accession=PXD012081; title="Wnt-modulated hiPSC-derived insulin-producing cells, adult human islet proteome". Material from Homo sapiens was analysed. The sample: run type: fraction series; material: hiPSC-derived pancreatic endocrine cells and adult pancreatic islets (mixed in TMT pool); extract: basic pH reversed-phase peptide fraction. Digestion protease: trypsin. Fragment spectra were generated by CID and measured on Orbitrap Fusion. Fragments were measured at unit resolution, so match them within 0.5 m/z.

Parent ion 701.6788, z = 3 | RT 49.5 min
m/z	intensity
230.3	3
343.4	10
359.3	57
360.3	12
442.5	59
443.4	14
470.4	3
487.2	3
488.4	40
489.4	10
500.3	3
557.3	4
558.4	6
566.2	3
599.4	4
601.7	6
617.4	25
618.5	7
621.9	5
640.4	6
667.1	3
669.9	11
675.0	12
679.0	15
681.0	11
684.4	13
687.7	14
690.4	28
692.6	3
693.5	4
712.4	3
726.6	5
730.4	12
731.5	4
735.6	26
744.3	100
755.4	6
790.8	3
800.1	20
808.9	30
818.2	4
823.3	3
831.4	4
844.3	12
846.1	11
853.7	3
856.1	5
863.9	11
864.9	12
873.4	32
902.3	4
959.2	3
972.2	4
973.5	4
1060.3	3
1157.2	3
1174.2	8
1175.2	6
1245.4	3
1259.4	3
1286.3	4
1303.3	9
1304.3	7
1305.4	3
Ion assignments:
mz,ion
359.3,y(3)
488.4,y(4)
617.4,y(5)
730.4,y(6)
675.0,y(11)^2+
831.4,y(14)^2+
343.4,b(1)
442.5,b(2)
640.4,b(4)
687.7,b(10)^2+
744.3,b(11)^2+
808.9,b(12)^2+
873.4,b(13)^2+
470.4,y(4)-H2O
599.4,y(5)-H2O
712.4,y(6)-H2O
360.3,y(3) 13C
443.4,b(2) 13C
489.4,y(4) 13C
618.5,y(5) 13C
731.5,y(6) 13C
Candidates, best first: {"[+229.1629]-IVPTDM[+15.9949]NDQNLEEPSR": "almost certain, 99%"}
Formula: C84[13C]4H144N23[15N]O33S | Calculated monoisotopic mass: 2102.0153 Da | Backbone bonds with an ion: 8 of 15 | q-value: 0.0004 | From protein: Alpha-1,2-mannosyltransferase ALG9 (ALG9, Q9H6U8) | Location: 511-526 | Observed mass: 2102.015 Da